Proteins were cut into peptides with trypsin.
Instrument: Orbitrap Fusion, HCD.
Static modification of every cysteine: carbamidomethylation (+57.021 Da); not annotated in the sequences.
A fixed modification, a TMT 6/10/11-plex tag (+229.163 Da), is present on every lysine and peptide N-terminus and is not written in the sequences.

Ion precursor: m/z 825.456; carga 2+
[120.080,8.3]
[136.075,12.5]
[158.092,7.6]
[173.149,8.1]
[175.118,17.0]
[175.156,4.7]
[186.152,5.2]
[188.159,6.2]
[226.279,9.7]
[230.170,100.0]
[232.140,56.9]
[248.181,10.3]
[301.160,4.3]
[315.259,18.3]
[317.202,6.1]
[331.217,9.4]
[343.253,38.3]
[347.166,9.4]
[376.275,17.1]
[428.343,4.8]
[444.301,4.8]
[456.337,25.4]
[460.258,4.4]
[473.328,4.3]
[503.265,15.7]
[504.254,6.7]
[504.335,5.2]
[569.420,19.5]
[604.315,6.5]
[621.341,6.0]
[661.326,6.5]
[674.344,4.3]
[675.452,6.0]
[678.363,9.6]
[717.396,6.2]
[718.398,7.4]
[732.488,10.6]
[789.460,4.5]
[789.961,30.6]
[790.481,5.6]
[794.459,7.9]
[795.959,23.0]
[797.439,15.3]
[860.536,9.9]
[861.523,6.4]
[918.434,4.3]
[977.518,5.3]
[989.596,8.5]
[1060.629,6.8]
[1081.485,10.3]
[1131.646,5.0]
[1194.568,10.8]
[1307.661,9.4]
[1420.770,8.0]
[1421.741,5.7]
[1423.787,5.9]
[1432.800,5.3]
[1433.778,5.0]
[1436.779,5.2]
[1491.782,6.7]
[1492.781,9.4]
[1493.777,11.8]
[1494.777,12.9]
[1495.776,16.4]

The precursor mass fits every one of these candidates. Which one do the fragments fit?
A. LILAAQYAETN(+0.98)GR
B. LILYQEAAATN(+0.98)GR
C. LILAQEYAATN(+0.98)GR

LILYQEAAATN(+0.98)GR, choice B. Matched b and y ion counts: 9 for A, 16 for B and 11 for C.

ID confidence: 99%
Annotated peaks: cleaved tag = 230.170, y2 = 232.140, b1 = 343.253, b2 = 456.337, b3 = 569.420, a1 = 315.259, y1 = 175.118, Y immonium = 136.075, y11 = 1194.568, b4 = 732.488, y10 = 1081.485, b5 = 860.536, y12 = 1307.661, y3 = 347.166, b6 = 989.596, y1-NH3 = 158.092, b7 = 1060.629, y7 = 661.326, b8 = 1131.646, a2 = 428.343, y9 = 918.434